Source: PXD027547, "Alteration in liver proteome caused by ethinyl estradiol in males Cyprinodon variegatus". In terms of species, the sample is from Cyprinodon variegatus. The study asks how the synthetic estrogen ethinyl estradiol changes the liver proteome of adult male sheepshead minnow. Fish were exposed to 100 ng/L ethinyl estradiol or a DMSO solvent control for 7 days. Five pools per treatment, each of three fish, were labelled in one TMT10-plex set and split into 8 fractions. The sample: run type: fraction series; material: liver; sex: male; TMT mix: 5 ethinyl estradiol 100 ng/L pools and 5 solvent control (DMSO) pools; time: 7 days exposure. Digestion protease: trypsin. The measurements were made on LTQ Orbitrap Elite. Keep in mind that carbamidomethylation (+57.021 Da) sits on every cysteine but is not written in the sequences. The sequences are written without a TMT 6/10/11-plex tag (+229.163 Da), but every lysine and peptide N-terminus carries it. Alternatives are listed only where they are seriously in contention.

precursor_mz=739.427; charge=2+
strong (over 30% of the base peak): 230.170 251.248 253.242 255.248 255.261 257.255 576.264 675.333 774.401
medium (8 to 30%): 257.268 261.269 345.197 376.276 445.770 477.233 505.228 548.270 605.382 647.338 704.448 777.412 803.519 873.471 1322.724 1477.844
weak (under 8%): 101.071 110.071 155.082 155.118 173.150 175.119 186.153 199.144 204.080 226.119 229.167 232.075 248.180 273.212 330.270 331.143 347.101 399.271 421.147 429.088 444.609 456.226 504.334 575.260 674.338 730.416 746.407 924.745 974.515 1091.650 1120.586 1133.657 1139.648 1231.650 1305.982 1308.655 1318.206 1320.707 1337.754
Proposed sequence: DCAVVVTQK
Conf.: 99%
Modifications: only the fixed ones
Formula: C58[13C]8H114N14[15N]2O19S
Explained intensity: 44%
Cleavages seen: 8 of 8
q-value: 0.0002
Neutral mass: 1476.839 Da
Matched peaks: 376.276 y1, 504.334 y2, 605.382 y3, 704.448 y4, 803.519 y5, 1133.657 y8, 345.197 b1, 505.228 b2, 576.264 b3, 675.333 b4, 774.401 b5, 873.471 b6, 974.515 b7, 477.233 a2, 548.270 a3, 647.338 a4, 746.407 a5, 730.416 precursor-H2O++, 1477.844 precursor, 331.143 int. CAV, 101.071 imm. Q, 230.170 whole tag